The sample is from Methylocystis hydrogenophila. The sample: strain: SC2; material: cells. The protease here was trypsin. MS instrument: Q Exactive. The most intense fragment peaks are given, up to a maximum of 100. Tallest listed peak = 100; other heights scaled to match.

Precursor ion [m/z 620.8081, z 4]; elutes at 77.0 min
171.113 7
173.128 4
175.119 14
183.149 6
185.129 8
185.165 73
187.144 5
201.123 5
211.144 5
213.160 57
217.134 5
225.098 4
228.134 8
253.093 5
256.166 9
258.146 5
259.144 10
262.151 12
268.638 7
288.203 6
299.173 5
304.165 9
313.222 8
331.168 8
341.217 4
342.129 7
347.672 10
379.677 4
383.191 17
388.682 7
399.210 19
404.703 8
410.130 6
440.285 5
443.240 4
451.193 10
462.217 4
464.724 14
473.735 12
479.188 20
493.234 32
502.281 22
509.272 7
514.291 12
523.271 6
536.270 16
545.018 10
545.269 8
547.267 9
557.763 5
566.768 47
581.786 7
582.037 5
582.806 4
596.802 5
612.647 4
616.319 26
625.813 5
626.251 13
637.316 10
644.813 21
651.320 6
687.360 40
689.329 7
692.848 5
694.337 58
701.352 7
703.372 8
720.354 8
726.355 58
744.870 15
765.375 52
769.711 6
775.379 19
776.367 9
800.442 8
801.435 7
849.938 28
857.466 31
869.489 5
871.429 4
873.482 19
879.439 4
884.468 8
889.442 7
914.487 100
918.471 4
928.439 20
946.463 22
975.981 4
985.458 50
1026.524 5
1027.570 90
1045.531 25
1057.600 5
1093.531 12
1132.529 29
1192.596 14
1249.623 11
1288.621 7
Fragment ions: y1 +R at 175.119; y2 +S at 262.151; y3 +H at 399.210; y4 +H at 536.270; y4++ at 268.638; y5 +T at 637.316; y6 +G at 694.337; y6++ at 347.672; y7 +A at 765.375; y7++ at 383.191; y8 +Y at 928.439; y8++ at 464.724; y9 +G at 985.458; y9++ at 493.234; y10 +F at 1132.529; y10++ at 566.768; y12 +GV at 1288.621; y12++ at 644.813; y13++ +L at 701.352; y14++ +S at 744.870; y16++ +PL at 849.938; y17++ +H at 918.471; y17+++ at 612.647; y18++ +D at 975.981; y20+++ +PE at 726.355; y20++++ at 545.018; y21+++ +F at 775.379; y21++++ at 581.786; b3 +GVF at 304.165; b11 at 1192.596; b11++ at 596.802; b12 +G at 1249.623; y10-H2O++ at 557.763; y13-NH3++ at 692.848; internal-LG at 171.113; internal-LS-CO at 173.128; internal-PL-CO at 183.149; internal-LS at 201.123; internal-PL at 211.144; internal-HS at 225.098; internal-DH at 253.093; internal-SLG at 258.146; internal-PED at 342.129; internal-PEDH at 479.188; internal-PEDHPL at 689.329; y20++++ isotope at 545.269; y21++++ isotope at 582.037
Proposed sequence: GVFPEDHPLSLGVFGYAGTHHSR (99%)
Mods: none
Elemental formula: C113H162N32O32
Monoisotopic mass: 2479.2033 Da
Share of listed intensity explained: 48%
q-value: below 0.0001
Observed mass: 2479.203 Da
Probable second peptide in the scan: IVIGGLANPMVR/2 at m/z 620.37, with b2 at 213.160; b5 at 440.285; y4 at 502.281; y5 at 616.319; y6 at 687.360; y7 at 800.442; y8 at 857.466; y9 at 914.487; y10 at 1027.570